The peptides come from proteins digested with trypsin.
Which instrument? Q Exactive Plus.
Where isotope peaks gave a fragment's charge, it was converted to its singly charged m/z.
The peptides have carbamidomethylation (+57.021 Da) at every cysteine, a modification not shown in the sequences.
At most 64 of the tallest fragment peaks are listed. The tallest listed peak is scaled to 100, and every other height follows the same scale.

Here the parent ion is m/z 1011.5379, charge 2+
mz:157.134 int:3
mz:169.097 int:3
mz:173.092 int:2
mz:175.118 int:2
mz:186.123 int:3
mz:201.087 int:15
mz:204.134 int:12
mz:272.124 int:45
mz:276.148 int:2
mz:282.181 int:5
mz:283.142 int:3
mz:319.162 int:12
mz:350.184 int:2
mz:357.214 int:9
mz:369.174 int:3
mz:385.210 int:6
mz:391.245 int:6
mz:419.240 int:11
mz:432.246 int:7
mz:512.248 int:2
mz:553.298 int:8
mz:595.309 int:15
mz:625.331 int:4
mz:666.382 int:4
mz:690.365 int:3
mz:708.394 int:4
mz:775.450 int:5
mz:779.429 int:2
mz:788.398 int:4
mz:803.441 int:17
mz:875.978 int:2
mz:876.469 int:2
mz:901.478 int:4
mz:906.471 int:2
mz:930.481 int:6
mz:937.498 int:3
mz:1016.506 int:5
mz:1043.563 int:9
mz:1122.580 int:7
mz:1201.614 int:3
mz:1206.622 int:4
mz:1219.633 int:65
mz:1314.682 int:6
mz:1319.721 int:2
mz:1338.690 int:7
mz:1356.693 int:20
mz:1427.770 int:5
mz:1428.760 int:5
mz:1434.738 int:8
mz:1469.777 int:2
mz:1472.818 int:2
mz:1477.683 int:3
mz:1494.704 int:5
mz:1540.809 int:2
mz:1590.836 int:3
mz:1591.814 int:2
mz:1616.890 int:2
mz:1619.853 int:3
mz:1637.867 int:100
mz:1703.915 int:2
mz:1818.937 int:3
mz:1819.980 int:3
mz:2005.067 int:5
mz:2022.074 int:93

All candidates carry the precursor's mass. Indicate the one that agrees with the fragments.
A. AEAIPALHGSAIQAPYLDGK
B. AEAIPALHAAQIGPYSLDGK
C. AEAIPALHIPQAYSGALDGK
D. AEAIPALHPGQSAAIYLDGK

The peptide is AEAIPALHPGQSAAIYLDGK (D).

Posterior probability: 0.99
Identified fragments:
169.097 internal-PA
173.092 a2
186.123 y2-H2O
201.087 b2
204.134 y2
272.124 b3
282.181 internal-AIP
283.142 internal-PGQ
319.162 y3
357.214 a4
385.210 b4
419.240 internal-PALH
432.246 y4
512.248 internal-PGQSAA
553.298 b6
595.309 y5
666.382 b7
708.394 y6
775.450 a8
779.429 y7
803.441 b8
875.978 y17++
937.498 y9
1122.580 y11
1201.614 y12-H2O
1219.633 y12
1314.682 b14
1338.690 y13-H2O
1356.693 y13
1427.770 b15
1469.777 y14
1540.809 y15
1590.836 b16
1619.853 y16-H2O
1637.867 y16
1703.915 b17
1818.937 b18
2022.074 p